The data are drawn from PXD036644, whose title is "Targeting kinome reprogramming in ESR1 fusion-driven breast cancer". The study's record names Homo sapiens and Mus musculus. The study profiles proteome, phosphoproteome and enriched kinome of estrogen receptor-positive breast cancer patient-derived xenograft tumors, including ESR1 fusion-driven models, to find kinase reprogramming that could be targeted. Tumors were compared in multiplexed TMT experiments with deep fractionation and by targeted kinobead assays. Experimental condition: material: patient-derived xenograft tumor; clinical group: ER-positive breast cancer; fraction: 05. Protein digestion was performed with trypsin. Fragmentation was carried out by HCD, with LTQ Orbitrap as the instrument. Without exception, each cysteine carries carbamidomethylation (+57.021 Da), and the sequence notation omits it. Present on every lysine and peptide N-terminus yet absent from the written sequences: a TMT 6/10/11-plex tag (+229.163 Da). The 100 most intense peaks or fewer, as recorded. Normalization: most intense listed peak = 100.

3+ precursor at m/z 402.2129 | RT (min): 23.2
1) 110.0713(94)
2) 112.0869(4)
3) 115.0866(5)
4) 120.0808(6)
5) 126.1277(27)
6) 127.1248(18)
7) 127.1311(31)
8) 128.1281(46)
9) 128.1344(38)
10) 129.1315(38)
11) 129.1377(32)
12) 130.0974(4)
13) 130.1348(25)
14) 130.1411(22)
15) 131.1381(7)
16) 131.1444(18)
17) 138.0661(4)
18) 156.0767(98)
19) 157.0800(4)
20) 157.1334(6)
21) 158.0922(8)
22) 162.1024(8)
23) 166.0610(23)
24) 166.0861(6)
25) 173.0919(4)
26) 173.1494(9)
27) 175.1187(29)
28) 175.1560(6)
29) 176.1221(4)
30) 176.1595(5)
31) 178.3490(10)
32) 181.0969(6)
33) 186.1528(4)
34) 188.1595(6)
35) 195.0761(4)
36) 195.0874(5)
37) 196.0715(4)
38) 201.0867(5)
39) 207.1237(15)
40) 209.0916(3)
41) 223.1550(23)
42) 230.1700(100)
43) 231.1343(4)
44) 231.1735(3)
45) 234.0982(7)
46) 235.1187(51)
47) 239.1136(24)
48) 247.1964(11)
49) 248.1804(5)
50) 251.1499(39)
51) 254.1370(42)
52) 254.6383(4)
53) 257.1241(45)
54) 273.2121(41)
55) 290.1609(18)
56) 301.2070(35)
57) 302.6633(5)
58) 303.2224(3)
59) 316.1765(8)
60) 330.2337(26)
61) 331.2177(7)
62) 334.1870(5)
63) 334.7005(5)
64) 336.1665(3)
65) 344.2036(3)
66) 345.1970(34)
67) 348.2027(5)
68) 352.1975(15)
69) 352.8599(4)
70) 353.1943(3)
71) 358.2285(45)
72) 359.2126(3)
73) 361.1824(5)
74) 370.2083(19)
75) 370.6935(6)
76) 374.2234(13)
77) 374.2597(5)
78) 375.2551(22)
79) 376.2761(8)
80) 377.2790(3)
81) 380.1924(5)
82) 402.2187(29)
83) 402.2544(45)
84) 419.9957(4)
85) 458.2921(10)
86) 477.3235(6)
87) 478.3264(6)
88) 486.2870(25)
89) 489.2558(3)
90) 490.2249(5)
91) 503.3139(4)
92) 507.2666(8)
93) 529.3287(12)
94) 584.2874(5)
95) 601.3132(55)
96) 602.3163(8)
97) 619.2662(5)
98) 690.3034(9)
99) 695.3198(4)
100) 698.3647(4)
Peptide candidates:
1. QQDPHLTH - 0.99
Mods: only the fixed ones | Theoretical neutral mass: 1203.6199 Da | Explained intensity: 66% | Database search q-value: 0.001 | Protein match: Leukocyte receptor cluster member 1 (LENG1, Q96BZ8) | Measured neutral mass: 1203.617 Da
Matched peaks: 230.17 [tag ion], 156.08 [y1], 110.07 [immonium H], 601.31 [b3], 235.12 [internal-PH], 128.13 [reporter ion], 358.23 [b1], 257.12 [y2], 254.14 [y4++], 251.15 [internal-HL], 129.13 [reporter ion], 128.13 [reporter ion], 129.14 [reporter ion], 127.13 [reporter ion], 126.13 [reporter ion], 330.23 [a1], 486.29 [b2], 130.13 [reporter ion], 239.11 [y2-H2O], 223.16 [internal-HL-CO], 130.14 [reporter ion], 370.21 [y3], 131.14 [reporter ion], 127.12 [reporter ion], 352.20 [y3-H2O], 207.12 [internal-PH-CO], 458.29 [a2], 507.27 [y4], 602.32 [b3 13C], 131.14 [reporter ion], 584.29 [b3-NH3], 348.20 [internal-PHL], 302.66 [y5++], 254.64 [y4++ 13C], 138.07 [y1-H2O], 698.36 [b4], 157.08 [y1 13C], 489.26 [y4-H2O], 231.17 [tag ion 13C]